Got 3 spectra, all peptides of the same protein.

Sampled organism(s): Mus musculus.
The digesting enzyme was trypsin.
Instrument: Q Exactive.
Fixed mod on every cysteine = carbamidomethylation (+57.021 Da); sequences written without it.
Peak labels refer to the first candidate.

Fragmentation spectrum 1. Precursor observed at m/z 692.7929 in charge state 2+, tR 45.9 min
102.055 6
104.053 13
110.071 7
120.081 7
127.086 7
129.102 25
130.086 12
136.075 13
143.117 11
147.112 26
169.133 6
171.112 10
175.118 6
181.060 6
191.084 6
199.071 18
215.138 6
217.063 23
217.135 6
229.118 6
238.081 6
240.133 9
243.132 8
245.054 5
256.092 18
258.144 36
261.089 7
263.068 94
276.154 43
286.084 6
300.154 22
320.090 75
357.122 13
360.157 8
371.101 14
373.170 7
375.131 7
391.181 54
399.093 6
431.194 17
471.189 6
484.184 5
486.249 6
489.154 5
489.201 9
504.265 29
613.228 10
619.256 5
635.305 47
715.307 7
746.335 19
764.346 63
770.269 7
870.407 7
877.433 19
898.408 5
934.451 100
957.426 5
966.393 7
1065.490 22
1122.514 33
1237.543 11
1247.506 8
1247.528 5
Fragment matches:
* 147.112 = y1 +K
* 276.154 = y2 +E
* 391.181 = y3 +D
* 504.265 = y4 +I
* 635.305 = y5 +M
* 764.346 = y6 +E
* 877.433 = y7 +I
* 934.451 = y8 +G
* 1065.490 = y9 +M
* 1122.514 = y10 +G
* 1237.543 = y11 +D
* 263.068 = b2 +M[+15.9949]D
* 320.090 = b3 +G
* 129.102 = y1-H2O
* 130.086 = y1-NH3
* 258.144 = y2-H2O
* 373.170 = y3-H2O
* 486.249 = y4-H2O
* 746.335 = y6-H2O
* 199.071 = b2-CH4SO
* 256.092 = b3-CH4SO
* 143.117 = internal-GI-CO
* 171.112 = internal-GI
* 215.138 = internal-IE-CO
* 229.118 = internal-ID
* 243.132 = internal-IE
* 261.089 = internal-EM
* 300.154 = internal-GIE
* 360.157 = internal-MID
* 431.194 = internal-MGIE
* 489.201 = internal-EMID
* 102.055 = immonium E
* 104.053 = immonium M
Assignment: M[+15.9949]DGMGIEMIDEK - 99%

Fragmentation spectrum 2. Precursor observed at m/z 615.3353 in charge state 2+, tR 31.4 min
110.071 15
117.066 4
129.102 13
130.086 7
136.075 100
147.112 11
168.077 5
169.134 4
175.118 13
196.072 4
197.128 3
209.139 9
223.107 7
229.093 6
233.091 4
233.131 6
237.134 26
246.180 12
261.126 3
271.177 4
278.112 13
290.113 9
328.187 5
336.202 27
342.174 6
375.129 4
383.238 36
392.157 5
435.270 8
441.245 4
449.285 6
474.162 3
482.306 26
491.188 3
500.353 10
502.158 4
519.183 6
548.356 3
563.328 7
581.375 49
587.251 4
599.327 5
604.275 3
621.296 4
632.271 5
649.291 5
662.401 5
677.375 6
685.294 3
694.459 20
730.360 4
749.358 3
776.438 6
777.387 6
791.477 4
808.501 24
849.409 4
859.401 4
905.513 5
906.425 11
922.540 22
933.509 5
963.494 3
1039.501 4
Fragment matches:
* 147.112 = y1 +K
* 246.180 = y2 +V
* 383.238 = y3 +H
* 482.306 = y4 +V
* 581.375 = y5 +V
* 694.459 = y6 +I
* 808.501 = y7 +N
* 922.540 = y8 +N
* 649.291 = b6
* 129.102 = y1-H2O
* 130.086 = y1-NH3
* 791.477 = y7-NH3
* 905.513 = y8-NH3
* 290.113 = b3-H2O
* 519.183 = b5-NH3
* 117.066 = a2
* 621.296 = a6
* 209.139 = internal-VH-CO
* 229.093 = internal-NN
* 237.134 = internal-VH
* 278.112 = internal-YN
* 336.202 = internal-VVH
* 342.174 = internal-NNI
* 392.157 = internal-YNN
* 435.270 = internal-VVHV
* 441.245 = internal-NNIV
* 449.285 = internal-IVVH
* 110.071 = immonium H
* 136.075 = immonium Y
Assignment: GSYNNIVVHVK - 99%

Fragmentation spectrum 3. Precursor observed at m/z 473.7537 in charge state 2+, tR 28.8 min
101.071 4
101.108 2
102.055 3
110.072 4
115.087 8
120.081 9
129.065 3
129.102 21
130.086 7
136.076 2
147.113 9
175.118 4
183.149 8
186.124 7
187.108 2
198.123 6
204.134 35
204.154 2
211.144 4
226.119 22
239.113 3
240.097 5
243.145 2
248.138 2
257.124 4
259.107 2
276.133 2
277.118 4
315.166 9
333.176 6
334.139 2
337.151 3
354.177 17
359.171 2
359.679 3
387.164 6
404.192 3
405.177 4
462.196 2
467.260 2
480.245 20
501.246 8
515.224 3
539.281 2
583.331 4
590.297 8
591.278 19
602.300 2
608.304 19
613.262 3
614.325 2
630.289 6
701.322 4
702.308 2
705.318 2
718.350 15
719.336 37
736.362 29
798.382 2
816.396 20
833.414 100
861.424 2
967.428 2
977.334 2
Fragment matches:
* 147.113 = y1 +K
* 204.134 = y2 +G
* 333.176 = y3 +E
* 480.245 = y4 +F
* 608.304 = y5 +Q
* 736.362 = y6 +Q
* 833.414 = y7 +P
* 211.144 = b2 +LP
* 467.260 = b4 +QQ
* 614.325 = b5 +F
* 129.102 = y1-H2O
* 130.086 = y1-NH3
* 186.124 = y2-H2O
* 187.108 = y2-NH3
* 315.166 = y3-H2O
* 590.297 = y5-H2O
* 591.278 = y5-NH3
* 718.350 = y6-H2O
* 719.336 = y6-NH3
* 359.679 = y6-H2O^2+
* 816.396 = y7-NH3
* 183.149 = a2
* 198.123 = internal-PQ-CO
* 226.119 = internal-PQ
* 248.138 = internal-QF-CO
* 257.124 = internal-QQ
* 259.107 = internal-FE-H2O
* 276.133 = internal-QF
* 277.118 = internal-FE
* 334.139 = internal-FEG
* 354.177 = internal-PQQ
* 387.164 = internal-QFE-H2O
* 404.192 = internal-QQF
* 405.177 = internal-QFE
* 462.196 = internal-QFEG
* 501.246 = internal-PQQF
* 630.289 = internal-PQQFE
* 101.071 = immonium Q
* 101.108 = immonium K
* 102.055 = immonium E
* 120.081 = immonium F
Assignment: LPQQFEGK - 99%

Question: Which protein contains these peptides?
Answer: Laminin subunit alpha-2 (Lama2, Q60675).